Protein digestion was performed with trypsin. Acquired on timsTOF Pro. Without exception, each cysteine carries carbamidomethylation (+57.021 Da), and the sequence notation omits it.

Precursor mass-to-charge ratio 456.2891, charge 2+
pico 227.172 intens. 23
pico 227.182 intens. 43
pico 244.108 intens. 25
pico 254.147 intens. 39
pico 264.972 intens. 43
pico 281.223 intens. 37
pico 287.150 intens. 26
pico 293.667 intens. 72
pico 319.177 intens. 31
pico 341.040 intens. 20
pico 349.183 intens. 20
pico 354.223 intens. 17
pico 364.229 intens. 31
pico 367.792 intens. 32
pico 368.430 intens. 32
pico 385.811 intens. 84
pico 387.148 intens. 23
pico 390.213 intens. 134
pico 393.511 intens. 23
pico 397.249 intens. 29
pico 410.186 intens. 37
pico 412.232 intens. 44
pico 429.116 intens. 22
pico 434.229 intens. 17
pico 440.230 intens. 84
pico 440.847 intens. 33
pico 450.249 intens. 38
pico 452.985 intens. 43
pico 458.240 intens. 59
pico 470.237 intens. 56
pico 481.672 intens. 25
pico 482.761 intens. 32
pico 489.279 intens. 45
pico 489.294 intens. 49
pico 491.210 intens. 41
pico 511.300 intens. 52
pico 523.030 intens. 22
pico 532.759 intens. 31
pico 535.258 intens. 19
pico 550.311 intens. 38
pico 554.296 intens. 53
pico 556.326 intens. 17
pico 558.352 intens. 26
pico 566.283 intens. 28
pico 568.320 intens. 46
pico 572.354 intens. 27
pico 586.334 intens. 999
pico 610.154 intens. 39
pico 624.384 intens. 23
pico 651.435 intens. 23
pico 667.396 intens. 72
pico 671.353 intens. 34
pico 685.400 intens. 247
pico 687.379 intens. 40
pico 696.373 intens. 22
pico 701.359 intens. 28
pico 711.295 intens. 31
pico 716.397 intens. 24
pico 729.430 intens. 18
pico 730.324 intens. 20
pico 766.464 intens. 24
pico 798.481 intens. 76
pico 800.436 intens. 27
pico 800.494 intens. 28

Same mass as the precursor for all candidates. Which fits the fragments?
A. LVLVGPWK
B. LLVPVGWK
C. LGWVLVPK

B (LLVPVGWK).

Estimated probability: 0.99
Fragment assignments:
| m/z | ion |
|---|---|
| 227.17 | b2+ |
| 244.11 | internal GW |
| 254.15 | internal PVG |
| 293.67 | y5++ |
| 390.21 | y3+ |
| 489.28 | y4+ |
| 586.33 | y5+ |
| 685.40 | y6+ |
| 798.48 | y7+ |